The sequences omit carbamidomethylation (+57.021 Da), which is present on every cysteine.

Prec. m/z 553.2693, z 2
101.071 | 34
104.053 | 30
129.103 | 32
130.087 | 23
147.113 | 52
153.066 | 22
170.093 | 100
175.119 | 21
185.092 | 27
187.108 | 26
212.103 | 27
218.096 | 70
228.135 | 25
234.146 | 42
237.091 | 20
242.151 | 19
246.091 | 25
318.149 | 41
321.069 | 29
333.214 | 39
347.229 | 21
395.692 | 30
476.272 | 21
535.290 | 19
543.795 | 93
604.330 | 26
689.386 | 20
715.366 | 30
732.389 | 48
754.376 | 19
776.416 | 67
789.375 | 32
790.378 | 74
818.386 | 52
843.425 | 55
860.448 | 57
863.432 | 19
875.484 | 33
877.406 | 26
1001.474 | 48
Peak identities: 147.11 = y1 +K, 234.15 = y2 +S, 347.23 = y3 +L, 476.27 = y4 +E, 604.33 = y5 +Q, 732.39 = y6 +Q, 860.45 = y7 +Q, 246.09 = b2 +NM, 129.10 = y1-H2O, 130.09 = y1-NH3, 715.37 = y6-NH3, 843.43 = y7-NH3, 218.10 = a2, 101.07 = imm. Q, 104.05 = imm. M
Leading candidate: NMQQQELSK (prob. 99%)
Modified residues: none
Elemental formula: C44H76N14O17S
Theoretical neutral mass: 1104.5234 Da
Precursor mass error: +0.6 ppm
Share of listed intensity explained: 38%
Bond coverage: 7 of 8
Taxon: Gallus gallus
Observed mass: 1104.524 Da
Stretches of unproven order: N1-M2

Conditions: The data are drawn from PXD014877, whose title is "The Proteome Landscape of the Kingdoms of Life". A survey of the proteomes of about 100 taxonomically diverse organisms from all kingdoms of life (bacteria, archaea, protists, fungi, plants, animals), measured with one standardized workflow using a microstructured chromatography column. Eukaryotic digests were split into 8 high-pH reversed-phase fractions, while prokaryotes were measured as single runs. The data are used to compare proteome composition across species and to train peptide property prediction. Conditions of this sample: organism: Gallus gallus; fraction: high-pH fraction 7. Protease: trypsin. Instrument: Q Exactive (fragmentation by HCD).